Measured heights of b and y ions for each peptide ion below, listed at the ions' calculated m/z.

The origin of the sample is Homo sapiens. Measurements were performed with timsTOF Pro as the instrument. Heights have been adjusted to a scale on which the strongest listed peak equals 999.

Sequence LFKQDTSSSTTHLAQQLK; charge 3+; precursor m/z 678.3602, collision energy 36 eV
517.313; 601 <b4> / 587.351; 999 <y5> / 700.435; 476 <y6>
701.370; 827 <y13^2> / 723.865; 617 <b13^2> / 758.884; 523 <y14^2>
759.383; 757 <b14^2> / 822.913; 382 <y15^2> / 823.413; 656 <b15^2>
837.494; 983 <y7> / 886.961; 812 <y16^2> / 887.442; 687 <b16^2>

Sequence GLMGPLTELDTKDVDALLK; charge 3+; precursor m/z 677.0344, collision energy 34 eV
359.175; 776 <b4> / 444.318; 999 <y4> / 501.795; 830 <y9^2>
559.345; 200 <y5> / 615.851; 945 <y11^2> / 680.372; 607 <y12^2>
730.896; 538 <y13^2> / 787.438; 730 <y14^2> / 835.964; 423 <y15^2>
864.475; 815 <y16^2> / 901.535; 645 <y8> / 929.995; 346 <y17^2>
1002.583; 138 <y9> / 1117.610; 330 <y10> / 1230.694; 307 <y11>

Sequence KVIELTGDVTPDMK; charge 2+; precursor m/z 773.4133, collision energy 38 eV
278.153; 855 <y2> / 341.255; 103 <b3> / 470.297; 731 <b4>
490.233; 773 <y4> / 583.381; 999 <b5> / 591.281; 711 <y5>
684.429; 536 <b6> / 862.398; 299 <y8> / 963.445; 844 <y9>
1056.594; 855 <b10> / 1076.529; 453 <y10> / 1318.656; 834 <y12>

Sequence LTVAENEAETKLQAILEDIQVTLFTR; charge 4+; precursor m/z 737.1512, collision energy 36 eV
276.167; 373 <y2> / 385.245; 271 <b4> / 423.235; 327 <y3>
432.751; 999 <y7^2> / 536.319; 224 <y4> / 637.367; 812 <y5>
714.372; 794 <b13^2> / 736.435; 784 <y6> / 749.891; 700 <b14^2>
806.433; 794 <b15^2> / 828.410; 392 <b8> / 864.494; 728 <y7>
927.496; 514 <b17^2> / 977.578; 514 <y8> / 985.010; 616 <b18^2>
1092.605; 486 <y9> / 1299.679; 476 <b12>

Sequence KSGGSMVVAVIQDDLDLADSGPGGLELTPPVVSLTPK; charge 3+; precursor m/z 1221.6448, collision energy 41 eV
545.329; 464 <y5> / 644.398; 999 <y6> / 647.318; 787 <b7>
802.967; 212 <y16^2> / 817.424; 282 <b9> / 916.492; 646 <b10>
937.572; 464 <y9> / 1029.576; 626 <b11> / 1038.619; 262 <y10>
1135.552; 515 <b24^2> / 1151.703; 656 <y11> / 1192.094; 656 <b25^2>
1313.157; 646 <b27^2> / 1363.681; 747 <b28^2>

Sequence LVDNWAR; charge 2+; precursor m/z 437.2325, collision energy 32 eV
246.156; 484 <y2> / 432.235; 287 <y3> / 546.278; 265 <y4>
661.305; 999 <y5> / 760.374; 310 <y6>

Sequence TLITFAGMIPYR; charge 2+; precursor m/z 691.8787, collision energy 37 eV
215.139; 307 <b2> / 328.223; 372 <b3> / 338.182; 216 <y2>
429.271; 198 <b4> / 435.235; 396 <y3> / 548.319; 195 <y4>
576.339; 180 <b5> / 647.376; 165 <b6> / 679.360; 304 <y5>
704.398; 266 <b7> / 736.381; 831 <y6> / 807.418; 999 <y7>
835.438; 201 <b8> / 954.487; 553 <y8> / 1055.534; 668 <y9>
1168.618; 461 <y10>

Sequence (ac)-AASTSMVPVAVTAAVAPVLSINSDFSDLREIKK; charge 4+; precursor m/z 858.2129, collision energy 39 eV
460.204; 676 <b5> / 517.334; 309 <y4> / 690.313; 367 <b7>
786.520; 172 <y6> / 787.365; 431 <b8> / 957.471; 65 <b10>
981.039; 999 <y17^2> / 1016.557; 618 <y18^2> / 1066.092; 453 <y19^2>
1135.647; 395 <y9> / 1187.652; 834 <y22^2> / 1237.187; 453 <y23^2>

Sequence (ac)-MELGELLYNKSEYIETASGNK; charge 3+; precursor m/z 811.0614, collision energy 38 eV
303.101; 577 <b2> / 318.177; 494 <y3> / 405.209; 369 <y4>
410.214; 773 <y8^2> / 416.185; 387 <b3> / 473.206; 529 <b4>
476.246; 226 <y5> / 577.294; 71 <y6> / 602.249; 297 <b5>
660.829; 708 <b11^2> / 663.830; 511 <y12^2> / 706.337; 773 <y7>
715.333; 244 <b6> / 720.852; 619 <y13^2> / 802.384; 511 <y14^2>
819.421; 999 <y8> / 828.417; 190 <b7> / 858.926; 523 <y15^2>
915.468; 547 <y16^2> / 979.989; 54 <y17^2> / 982.484; 606 <y9>
1008.500; 541 <y18^2> / 1065.042; 59 <y19^2> / 1111.527; 577 <y10>
1129.563; 571 <y20^2> / 1320.650; 83 <b11> / 1440.697; 285 <y13>
1449.693; 369 <b12> / 1612.756; 119 <b13>

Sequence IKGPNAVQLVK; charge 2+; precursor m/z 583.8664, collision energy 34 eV
487.324; 458 <y4> / 581.341; 146 <b6> / 586.392; 370 <y5>
680.409; 258 <b7> / 808.468; 300 <b8> / 868.525; 225 <y8>
921.552; 445 <b9> / 925.547; 999 <y9> / 1053.641; 204 <y10>

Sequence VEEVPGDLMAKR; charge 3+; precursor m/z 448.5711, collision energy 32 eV
303.214; 412 <y2> / 358.161; 690 <b3> / 444.242; 709 <y8^2>
505.292; 586 <y4> / 618.376; 999 <y5> / 726.330; 509 <b7>

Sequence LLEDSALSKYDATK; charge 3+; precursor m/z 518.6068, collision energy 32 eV
319.198; 500 <y3> / 560.798; 76 <b10^2> / 597.288; 762 <y5>
599.801; 542 <y11^2> / 664.322; 999 <y12^2> / 720.864; 703 <y13^2>
812.415; 525 <y7> / 925.499; 542 <y8> / 996.536; 347 <y9>
1083.568; 93 <y10>